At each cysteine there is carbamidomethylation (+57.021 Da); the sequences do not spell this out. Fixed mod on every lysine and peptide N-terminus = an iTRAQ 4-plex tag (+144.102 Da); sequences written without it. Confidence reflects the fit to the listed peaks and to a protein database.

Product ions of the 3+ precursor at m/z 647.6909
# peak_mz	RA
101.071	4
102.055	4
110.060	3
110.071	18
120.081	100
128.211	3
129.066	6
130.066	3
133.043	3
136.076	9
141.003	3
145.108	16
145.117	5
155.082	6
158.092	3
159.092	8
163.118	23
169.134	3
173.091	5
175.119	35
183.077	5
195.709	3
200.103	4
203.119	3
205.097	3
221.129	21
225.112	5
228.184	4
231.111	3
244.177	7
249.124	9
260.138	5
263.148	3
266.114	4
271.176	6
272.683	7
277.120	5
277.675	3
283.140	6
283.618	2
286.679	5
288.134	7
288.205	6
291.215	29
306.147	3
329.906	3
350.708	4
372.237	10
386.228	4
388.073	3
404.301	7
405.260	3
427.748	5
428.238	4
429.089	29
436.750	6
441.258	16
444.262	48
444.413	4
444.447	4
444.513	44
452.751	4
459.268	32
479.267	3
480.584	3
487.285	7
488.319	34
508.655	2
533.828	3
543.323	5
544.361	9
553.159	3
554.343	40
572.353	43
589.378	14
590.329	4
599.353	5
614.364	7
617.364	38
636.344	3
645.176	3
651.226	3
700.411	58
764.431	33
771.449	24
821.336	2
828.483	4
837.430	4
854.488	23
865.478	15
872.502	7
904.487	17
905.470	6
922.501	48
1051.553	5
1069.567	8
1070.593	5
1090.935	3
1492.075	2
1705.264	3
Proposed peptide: VQSLQATFGTFESILR, secure
PTMs: only the fixed ones
Molecular formula: C85[13C]3H141N22[15N]O26
Error: +1.0 ppm
Intensity explained: 63%
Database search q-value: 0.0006
Protein: Cytoskeleton-associated protein 4 (CKAP4, Q07065)
Residues: 162-177
Ions assigned: immonium Q at 101.071; immonium E at 102.055; immonium F at 120.081; tag ion at 145.108; AT-H2O internal at 155.082; y(1)-NH3 at 158.092; AT internal at 173.091; y(1) at 175.119; QA internal at 200.103; FG internal at 205.097; TF-CO internal at 221.129; TF-H2O internal at 231.111; b(1) at 244.177; TF internal at 249.124; y(2)-NH3 at 271.176; FE internal at 277.120; TFG-H2O internal at 288.134; y(2) at 288.205; TFG internal at 306.147; b(2) at 372.237; b(3)-H2O at 441.258; y(8)-H2O^2+ at 452.751; b(3) at 459.268; y(4) at 488.319; a(4) at 544.361; b(4)-H2O at 554.343; b(4) at 572.353; y(5)-H2O at 599.353; y(5) at 617.364; b(5) at 700.411; y(6) at 764.431; b(6) at 771.449; b(7)-H2O at 854.488; y(7) at 865.478; b(7) at 872.502; y(8)-H2O at 904.487; y(8)-NH3 at 905.470; y(8) at 922.501; y(9)-H2O at 1051.553; y(9) at 1069.567

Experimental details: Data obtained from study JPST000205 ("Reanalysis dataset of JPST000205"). Derived from Homo sapiens. Sample conditions: strain: HCT116; material: cells; health: colorectal cancer; itraq mix: metastatic clone (116, 117) vs non-metastatic parent clone (114, 115). enzyme=trypsin. Instrument | LTQ Orbitrap Velos.